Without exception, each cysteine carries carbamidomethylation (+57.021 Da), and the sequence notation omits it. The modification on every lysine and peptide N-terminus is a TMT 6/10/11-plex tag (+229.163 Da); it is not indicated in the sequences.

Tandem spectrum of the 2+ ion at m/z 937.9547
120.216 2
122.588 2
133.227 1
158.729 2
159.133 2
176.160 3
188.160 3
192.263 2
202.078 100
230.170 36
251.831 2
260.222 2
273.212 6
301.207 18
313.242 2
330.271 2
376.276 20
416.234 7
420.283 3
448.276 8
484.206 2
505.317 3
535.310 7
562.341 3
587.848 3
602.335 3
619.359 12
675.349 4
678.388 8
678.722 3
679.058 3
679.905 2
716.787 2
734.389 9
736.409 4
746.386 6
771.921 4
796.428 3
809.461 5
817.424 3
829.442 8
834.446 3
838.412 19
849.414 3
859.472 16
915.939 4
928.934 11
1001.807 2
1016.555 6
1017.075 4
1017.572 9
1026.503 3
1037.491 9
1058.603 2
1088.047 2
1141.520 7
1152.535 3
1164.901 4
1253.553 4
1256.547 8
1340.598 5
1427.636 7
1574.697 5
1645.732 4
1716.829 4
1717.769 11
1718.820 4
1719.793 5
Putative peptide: AFSSTDTSDDNEK
ID confidence: firm, 99%
Other contenders: none in contention
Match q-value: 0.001
Precursor neutral mass: 1873.895 Da
Assigned peaks:
230.170 → whole tag
273.212 → a1
301.207 → b1
376.276 → y1
420.283 → a2
448.276 → b2
505.317 → y2
535.310 → b3
602.335 → y3-NH3
619.359 → y3
734.389 → y4
838.412 → b6
849.414 → y5
1026.503 → b8
1037.491 → y7
1141.520 → b9
1152.535 → y8
1253.553 → y9
1256.547 → b10
1340.598 → y10
1427.636 → y11
1574.697 → y12

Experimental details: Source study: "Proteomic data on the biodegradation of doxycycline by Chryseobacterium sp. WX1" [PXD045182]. The material is from Chryseobacterium sp. P567. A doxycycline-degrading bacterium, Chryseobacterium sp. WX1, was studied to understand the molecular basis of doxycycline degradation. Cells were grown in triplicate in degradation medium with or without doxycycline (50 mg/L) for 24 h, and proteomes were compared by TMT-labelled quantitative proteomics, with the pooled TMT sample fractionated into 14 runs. Recorded for this sample: strain: WX1; material: cells; time: 24 h; medium: doxycycline degradation medium. The proteins were cleaved with trypsin. Fragmentation was carried out by HCD, with Orbitrap Exploris 480 as the instrument.